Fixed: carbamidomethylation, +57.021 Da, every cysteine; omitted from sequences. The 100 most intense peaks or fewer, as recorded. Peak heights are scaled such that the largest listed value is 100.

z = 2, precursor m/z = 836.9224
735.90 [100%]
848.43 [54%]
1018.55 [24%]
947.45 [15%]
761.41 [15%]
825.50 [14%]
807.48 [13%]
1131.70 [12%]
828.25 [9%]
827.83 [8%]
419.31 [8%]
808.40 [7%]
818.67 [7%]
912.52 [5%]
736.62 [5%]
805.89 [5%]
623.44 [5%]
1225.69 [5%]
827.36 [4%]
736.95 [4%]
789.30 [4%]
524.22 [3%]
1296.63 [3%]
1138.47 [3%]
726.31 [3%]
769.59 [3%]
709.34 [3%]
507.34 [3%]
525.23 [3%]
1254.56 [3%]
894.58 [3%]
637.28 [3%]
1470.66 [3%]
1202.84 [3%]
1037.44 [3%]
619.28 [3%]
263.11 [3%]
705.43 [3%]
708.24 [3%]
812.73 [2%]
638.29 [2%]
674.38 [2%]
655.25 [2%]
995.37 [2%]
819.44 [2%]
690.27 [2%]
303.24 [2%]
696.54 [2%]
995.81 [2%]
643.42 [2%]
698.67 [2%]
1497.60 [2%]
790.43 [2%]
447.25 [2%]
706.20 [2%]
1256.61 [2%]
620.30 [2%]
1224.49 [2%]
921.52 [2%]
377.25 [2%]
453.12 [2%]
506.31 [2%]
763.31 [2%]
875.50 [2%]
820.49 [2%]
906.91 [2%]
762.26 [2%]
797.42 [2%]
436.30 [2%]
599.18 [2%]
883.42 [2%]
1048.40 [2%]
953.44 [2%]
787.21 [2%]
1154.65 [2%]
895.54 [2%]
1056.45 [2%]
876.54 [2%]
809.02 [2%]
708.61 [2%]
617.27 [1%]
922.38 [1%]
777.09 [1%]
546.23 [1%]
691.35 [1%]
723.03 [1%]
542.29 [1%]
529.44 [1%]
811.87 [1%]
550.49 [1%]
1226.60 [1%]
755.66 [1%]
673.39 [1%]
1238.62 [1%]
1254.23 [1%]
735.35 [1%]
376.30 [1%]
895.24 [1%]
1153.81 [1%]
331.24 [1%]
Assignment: TTPGNALAVSPNMPFR
Conf.: 0.99
Modified residues: none
Calculated monoisotopic mass: 1671.8403 Da
Cleavages seen: 7 of 15
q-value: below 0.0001
From protein: Calmodulin (AB1Y20_003892, A0AB34J7Z0)
Residues: 101-116
Precursor neutral mass: 1671.830 Da
Order taken from the database: P3-A6, P11-M13, P14-R16
Ions assigned: y3 419.31, b6-18 524.22, b7-18 637.28, b7 655.25, b8-17 709.34, b8 726.31, y14^2+ 735.90, y6 761.41, y6 M+1 762.26, b9-18 807.48, b9 825.50, precursor-18^2+ 828.25, y7 848.43, b10-18 894.58, b10 912.52, y8 947.45, y9 1018.55, y10 1131.70, b13 1254.56

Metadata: organism=Prymnesium parvum. Experimental condition: strain: 12B1; material: lyophilized cell pellet; extract: tryptic peptides (urea/SDS lysate). Digest: trypsin. Spectra were acquired by CID fragmentation; the instrument was Orbitrap Fusion. Fragment m/z values are accurate only to about 0.5.